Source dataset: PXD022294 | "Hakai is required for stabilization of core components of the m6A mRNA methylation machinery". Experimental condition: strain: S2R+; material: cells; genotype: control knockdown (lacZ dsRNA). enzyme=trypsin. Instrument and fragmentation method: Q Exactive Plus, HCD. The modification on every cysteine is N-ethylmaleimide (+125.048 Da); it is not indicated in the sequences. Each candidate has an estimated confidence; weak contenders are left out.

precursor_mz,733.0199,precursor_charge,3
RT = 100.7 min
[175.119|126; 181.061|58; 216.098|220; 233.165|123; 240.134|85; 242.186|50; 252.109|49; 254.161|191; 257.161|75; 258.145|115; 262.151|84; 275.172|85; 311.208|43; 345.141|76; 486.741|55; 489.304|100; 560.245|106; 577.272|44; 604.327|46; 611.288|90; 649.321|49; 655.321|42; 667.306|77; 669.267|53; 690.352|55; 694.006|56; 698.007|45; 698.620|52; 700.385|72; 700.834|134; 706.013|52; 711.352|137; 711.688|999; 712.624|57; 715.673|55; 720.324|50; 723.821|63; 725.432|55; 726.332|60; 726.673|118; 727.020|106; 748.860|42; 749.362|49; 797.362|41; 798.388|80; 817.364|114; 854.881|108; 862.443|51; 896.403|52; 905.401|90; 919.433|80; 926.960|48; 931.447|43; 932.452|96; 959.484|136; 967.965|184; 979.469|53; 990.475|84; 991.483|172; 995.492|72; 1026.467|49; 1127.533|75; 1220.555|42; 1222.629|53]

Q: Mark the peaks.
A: 275.172 (y2); 489.304 (y4); 604.327 (y5); 979.469 (y8); 748.860 (y12(2+)); 798.388 (y13(2+)); 862.443 (y14(2+)); 926.960 (y15(2+)); 991.483 (y16(2+)); 216.098 (b2); 345.141 (b3); 486.741 (b8(2+)); 667.306 (b11(2+)); 797.362 (b13(2+)); 854.881 (b14(2+)); 905.401 (b15(2+)); 257.161 (y2-H2O); 258.145 (y2-NH3); 700.385 (y6-NH3); 959.484 (y16-CH4SO(2+)); 896.403 (b15-H2O(2+)); 711.688 (precursor-CH4SO(3+)); 727.020 (precursor-H2O(3+)); 749.362 (y12(2+) 13C)

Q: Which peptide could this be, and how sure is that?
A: SQEEKVRDM[Oxidation]VDM[Oxidation]IDTLQK
Certainty: high, 99%

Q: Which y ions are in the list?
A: y2, y4, y5, y8, y12, y13, y14, y15 and y16.

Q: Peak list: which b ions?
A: b2, b3, b8, b11, b13, b14 and b15.

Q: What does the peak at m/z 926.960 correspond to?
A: The signal at m/z 926.960 is annotated y15(2+): the last 15 residues (EKVRDMVDMIDTLQK), charge 2+.

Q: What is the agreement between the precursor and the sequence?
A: The theoretical value, m/z 733.0207, yields a relative error of -1.1 ppm.